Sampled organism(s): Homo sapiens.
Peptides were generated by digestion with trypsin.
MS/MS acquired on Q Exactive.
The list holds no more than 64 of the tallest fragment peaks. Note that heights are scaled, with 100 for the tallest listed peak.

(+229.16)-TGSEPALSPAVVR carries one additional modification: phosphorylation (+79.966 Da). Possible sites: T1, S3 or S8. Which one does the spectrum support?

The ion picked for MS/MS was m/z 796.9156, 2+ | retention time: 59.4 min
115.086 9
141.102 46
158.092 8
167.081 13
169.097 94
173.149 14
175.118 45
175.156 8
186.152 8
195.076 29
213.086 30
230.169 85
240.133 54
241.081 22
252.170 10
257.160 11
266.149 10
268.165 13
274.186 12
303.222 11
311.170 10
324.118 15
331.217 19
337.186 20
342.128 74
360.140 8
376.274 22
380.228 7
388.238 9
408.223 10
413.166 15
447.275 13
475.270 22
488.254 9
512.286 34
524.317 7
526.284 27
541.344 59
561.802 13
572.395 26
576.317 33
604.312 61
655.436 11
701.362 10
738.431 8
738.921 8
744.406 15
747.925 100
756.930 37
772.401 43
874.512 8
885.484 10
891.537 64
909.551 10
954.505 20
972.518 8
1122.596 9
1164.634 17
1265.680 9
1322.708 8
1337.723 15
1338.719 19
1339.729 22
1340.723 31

Modification at S8 explains b3 at 475.270, b4 at 604.312 and b6 at 772.401; modification at S3 does not. Localization to S8 is in line with b3 at 475.270, b4 at 604.312 and b6 at 772.401; localization to T1 is not. Site: S8. Peptide: (+229.16)-TGSEPALS(+79.97)PAVVR.

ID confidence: 99%
Fragment ions: y1-NH3 158.09, y1 175.12, whole tag 230.17, y2-NH3 257.16, PAV internal 268.17, y2 274.19, a1 303.22, b1 331.22, b2 388.24, a3 447.28, b3 475.27, y5-NH3 524.32, y5 541.34, a4 576.32, b4 604.31, b5 701.36, a6 744.41, prec-H3PO4++ 747.93, b6 772.40, b7 885.48, y9-H3PO4 891.54, b8-H3PO4 954.51, b10-H3PO4 1122.60, y12-H3PO4 1164.63